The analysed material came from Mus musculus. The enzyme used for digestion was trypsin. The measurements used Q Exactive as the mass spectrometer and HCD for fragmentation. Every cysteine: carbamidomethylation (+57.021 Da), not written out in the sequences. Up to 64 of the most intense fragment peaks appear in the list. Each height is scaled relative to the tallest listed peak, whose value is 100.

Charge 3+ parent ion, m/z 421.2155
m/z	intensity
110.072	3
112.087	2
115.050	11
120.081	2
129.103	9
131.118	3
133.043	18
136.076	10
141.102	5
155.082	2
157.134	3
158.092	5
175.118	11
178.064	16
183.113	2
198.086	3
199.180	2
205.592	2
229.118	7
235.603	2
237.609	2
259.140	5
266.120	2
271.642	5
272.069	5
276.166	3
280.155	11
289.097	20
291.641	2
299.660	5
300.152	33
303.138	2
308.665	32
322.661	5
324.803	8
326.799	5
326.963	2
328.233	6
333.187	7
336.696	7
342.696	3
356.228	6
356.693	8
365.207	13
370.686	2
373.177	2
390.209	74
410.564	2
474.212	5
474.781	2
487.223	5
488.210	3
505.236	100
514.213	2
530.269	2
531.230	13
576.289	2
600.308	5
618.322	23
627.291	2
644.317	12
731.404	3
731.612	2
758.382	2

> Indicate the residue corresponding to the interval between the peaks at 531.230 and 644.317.
The residue mass of leucine or isoleucine (L/I) is 113.084, which matches the gap of 113.087.

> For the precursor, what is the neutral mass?
1260.625 Da; that is (m/z − 1.00728) times 3.

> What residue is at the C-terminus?
Arginine, symbol R.

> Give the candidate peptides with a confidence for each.
CQK(+114.04)LLDGGTR
Confidence: 0.99
Lower-ranked matches: none close

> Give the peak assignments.
m/z 112.087: Imm-R-NH3
m/z 115.050: int(GG)
m/z 133.043: a_1
m/z 158.092: y_1-NH3
m/z 175.118: y_1
m/z 229.118: int(LD)
m/z 259.140: y_2-NH3
m/z 266.120: b_3^2
m/z 272.069: b_2-NH3
m/z 276.166: y_2
m/z 289.097: b_2
m/z 322.661: b_4^2
m/z 328.233: int(K(+114.04)L-CO)
m/z 333.187: y_3
m/z 356.228: int(K(+114.04)L)
m/z 370.686: b_5-NH3^2
m/z 373.177: y_4-NH3
m/z 390.209: y_4
m/z 487.223: y_5-H2O
m/z 488.210: y_5-NH3
m/z 505.236: y_5
m/z 514.213: b_3-NH3
m/z 531.230: b_3
m/z 600.308: y_6-H2O
m/z 618.322: y_6
m/z 627.291: b_4-NH3
m/z 644.317: b_4
m/z 731.404: y_7

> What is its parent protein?
Ribonuclease P protein subunit p20 (Pop7, Q9DCH2), residues 52 to 61.